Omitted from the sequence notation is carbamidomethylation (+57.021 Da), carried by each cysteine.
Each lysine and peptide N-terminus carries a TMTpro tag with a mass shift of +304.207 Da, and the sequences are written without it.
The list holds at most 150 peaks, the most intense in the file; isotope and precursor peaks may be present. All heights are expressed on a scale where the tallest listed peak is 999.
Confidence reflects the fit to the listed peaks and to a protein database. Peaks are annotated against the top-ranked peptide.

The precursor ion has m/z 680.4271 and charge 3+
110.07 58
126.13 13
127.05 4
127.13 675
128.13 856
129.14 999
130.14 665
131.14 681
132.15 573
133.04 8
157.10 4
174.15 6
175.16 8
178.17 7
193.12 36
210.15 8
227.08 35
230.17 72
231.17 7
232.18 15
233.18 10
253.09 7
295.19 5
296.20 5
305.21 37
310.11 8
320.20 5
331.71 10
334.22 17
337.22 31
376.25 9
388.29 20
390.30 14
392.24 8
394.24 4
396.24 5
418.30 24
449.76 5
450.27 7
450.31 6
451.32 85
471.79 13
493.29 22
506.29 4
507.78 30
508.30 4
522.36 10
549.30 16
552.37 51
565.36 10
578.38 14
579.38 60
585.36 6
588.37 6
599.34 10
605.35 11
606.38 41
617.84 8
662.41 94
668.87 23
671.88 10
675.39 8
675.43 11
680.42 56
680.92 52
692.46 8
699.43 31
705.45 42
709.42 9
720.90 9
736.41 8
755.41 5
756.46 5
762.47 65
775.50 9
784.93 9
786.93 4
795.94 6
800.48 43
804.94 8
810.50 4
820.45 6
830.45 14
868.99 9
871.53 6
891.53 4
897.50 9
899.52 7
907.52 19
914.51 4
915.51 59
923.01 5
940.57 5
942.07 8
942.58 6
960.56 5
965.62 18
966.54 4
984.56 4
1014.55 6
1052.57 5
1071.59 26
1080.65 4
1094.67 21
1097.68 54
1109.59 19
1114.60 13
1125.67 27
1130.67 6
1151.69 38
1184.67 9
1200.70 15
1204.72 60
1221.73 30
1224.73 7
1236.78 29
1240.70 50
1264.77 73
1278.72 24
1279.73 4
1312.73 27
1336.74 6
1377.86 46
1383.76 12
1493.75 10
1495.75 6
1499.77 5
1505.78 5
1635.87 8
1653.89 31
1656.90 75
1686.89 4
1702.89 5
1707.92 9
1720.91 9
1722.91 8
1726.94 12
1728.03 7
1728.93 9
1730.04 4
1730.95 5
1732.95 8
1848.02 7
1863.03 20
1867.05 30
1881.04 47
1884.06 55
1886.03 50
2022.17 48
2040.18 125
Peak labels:
mz,ion
451.32,y1
565.36,y2
662.41,y3
331.71,y3(2+)
775.50,y4
418.30,b1
965.62,b3
1094.67,b4
1151.69,b5
1264.77,b6
1377.86,b7
390.30,a1
1236.78,a6
680.42,p(3+)
305.21,intact tag
126.13,reporter
127.13,reporter
128.13,reporter
129.14,reporter
130.14,reporter
131.14,reporter
132.15,reporter
Possible peptides:
1. LKDEGLLPNK, firm
PTMs: only the fixed ones
Elemental formula: C74[13C]21H162N16[15N]6O25
Theoretical neutral mass: 2038.2608 Da
Matched intensity: 69%
Bonds covered: 8 of 9
From protein: Leucine carboxyl methyltransferase 1 (Lcmt1, Q6P4Z6)
Location: 106-115
Taxon: Rattus norvegicus
Observed mass: 2038.259 Da

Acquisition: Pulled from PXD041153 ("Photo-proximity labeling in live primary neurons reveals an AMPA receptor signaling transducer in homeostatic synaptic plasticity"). The analysed material came from Rattus norvegicus. The sample: material: primary neurons. Digestion: trypsin. Instrument used: Orbitrap Exploris 480. Where isotope peaks gave a fragment's charge, it was converted to its singly charged m/z.